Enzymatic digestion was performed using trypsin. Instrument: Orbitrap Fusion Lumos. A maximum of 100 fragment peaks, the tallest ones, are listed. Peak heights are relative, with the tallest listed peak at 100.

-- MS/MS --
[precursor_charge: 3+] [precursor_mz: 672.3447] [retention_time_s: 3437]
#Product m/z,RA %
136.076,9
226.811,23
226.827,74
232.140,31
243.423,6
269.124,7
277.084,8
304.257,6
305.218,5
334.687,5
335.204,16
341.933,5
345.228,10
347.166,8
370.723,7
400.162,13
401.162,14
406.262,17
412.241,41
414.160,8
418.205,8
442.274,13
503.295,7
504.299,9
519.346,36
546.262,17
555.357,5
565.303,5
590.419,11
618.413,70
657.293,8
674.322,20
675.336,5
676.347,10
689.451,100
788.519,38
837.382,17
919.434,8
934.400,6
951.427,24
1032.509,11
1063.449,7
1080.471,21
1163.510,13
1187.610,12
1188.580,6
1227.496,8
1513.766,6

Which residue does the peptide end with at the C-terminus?
Arginine (R).

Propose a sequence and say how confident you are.
(tmtpro)-TLVAVM(ox)ENYQQADGR 0.99

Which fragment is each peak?
689.451 = b4+, 618.413 = b3+, 788.519 = b5+, 519.346 = b2+, 232.140 = y2+, 951.427 = y8+, 1080.471 = y9+, 674.322 = y6+, 406.262 = b1+, 837.382 = y7+, 546.262 = y5+, 1163.510 = y10-CH4SO+, 590.419 = a3+, 136.076 = immonium Y, 1227.496 = y10+, 277.084 = int. M(ox)E, 657.293 = y6-NH3+, 418.205 = y4+, 347.166 = y3+, 1063.449 = y9-NH3+, 934.400 = y8-NH3+

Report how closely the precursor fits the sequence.
Error in ppm: +0.4 (calculated m/z 672.3444).

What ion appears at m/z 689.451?
Ion: b4+. m/z: 689.451. Corresponds to the first 4 residues (TLVA), charge 1+.